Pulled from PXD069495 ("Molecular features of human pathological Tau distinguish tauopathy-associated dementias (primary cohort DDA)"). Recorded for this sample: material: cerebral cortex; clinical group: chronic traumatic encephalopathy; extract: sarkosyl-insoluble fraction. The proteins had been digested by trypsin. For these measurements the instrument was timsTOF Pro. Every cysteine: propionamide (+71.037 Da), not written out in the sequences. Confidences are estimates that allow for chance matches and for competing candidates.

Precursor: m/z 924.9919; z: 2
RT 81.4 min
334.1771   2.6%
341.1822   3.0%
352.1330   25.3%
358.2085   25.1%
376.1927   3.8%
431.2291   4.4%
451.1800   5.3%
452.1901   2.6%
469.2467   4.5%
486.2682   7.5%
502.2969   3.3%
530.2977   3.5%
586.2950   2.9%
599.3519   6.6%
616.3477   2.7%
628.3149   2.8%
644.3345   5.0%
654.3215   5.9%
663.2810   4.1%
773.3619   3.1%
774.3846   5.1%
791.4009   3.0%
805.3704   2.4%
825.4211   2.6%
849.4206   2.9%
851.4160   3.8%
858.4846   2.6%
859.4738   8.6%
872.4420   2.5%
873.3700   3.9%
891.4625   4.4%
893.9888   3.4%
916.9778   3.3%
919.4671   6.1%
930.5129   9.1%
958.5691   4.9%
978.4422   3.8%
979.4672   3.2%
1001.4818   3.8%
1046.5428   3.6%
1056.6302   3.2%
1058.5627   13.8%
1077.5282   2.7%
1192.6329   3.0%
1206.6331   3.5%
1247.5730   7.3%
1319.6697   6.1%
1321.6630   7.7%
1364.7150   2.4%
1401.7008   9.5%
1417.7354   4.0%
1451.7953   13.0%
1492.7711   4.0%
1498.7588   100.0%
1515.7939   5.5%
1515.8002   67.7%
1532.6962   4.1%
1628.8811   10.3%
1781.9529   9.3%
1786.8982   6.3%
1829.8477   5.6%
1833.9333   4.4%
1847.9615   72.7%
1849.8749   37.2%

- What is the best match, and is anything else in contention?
  YGLPVNFQAM(ox)LLQPNK
Certainty: almost certain
Lower-ranked matches: none in contention

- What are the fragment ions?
  * 334.1771 = b3
* 341.1822 = y3-NH3
* 358.2085 = y3
* 431.2291 = b4
* 469.2467 = y4-NH3
* 486.2682 = y4
* 530.2977 = b5
* 586.2950 = PVNFQ internal
* 599.3519 = y5
* 616.3477 = a6
* 644.3345 = b6
* 774.3846 = b7-NH3
* 791.4009 = b7
* 859.4738 = y7
* 919.4671 = b8
* 930.5129 = y8
* 1058.5627 = y9
* 1319.6697 = y11
* 1451.7953 = y13-CH4SO
* 1498.7588 = y13-NH3
* 1515.8002 = y13
* 1628.8811 = y14
Probable co-eluting peptide: M(ox)GFPPNIVESAAENMVK (2+), giving b3 352.1330, b7 773.3619, b9 1001.4818, y10 1077.5282, y13 1401.7008